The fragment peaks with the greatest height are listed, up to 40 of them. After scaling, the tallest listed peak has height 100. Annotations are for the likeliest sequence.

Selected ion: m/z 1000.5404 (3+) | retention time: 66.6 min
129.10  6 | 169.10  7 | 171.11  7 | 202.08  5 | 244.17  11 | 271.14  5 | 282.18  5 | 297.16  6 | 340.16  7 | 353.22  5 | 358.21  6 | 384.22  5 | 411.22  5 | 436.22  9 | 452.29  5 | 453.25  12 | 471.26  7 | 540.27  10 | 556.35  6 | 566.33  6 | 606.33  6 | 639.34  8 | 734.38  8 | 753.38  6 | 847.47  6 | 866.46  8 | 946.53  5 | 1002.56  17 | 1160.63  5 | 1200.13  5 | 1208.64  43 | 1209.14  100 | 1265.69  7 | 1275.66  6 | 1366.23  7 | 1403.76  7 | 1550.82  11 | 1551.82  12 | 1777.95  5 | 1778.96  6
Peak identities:
244.17 y2+
358.21 y3+
606.33 y5+
734.38 y6+
847.47 y7+
946.53 y8+
1160.63 y10+
1275.66 y11+
1403.76 y12+
1550.82 y13+
1777.95 y15+
1208.64 y21++
171.11 b2+
384.22 b4+
471.26 b5+
129.10 y1-H2O+
1200.13 y21-NH3++
453.25 b5-H2O+
566.33 b6-H2O+
271.14 int GVN
282.18 int IPA
411.22 int PAIE
540.27 int PAIEE
639.34 int PAIEEV
1209.14 y21++ M+1
1551.82 y13+ M+1
1778.96 y15+ M+1
Plausible peptides:
#1 IGVNSIPAIEEVNIFKDDVVIQFTNPK (99%)
Chemical formula: C137H219N33O42
Matched intensity: 77%
Bonds covered: 15 of 26
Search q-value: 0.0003
Observed mass: 2998.599 Da

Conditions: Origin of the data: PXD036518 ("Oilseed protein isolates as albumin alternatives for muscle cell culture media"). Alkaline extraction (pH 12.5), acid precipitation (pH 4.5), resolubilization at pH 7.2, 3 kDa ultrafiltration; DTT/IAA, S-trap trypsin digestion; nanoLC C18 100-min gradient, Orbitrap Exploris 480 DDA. Sample conditions: organism: Brassica napus; material: rapeseed protein isolate; extract: alkaline extraction, acid precipitation, soluble at pH 7.2, ultrafiltration 3 kDa. Protease: trypsin. Setup: Orbitrap Exploris 480, HCD.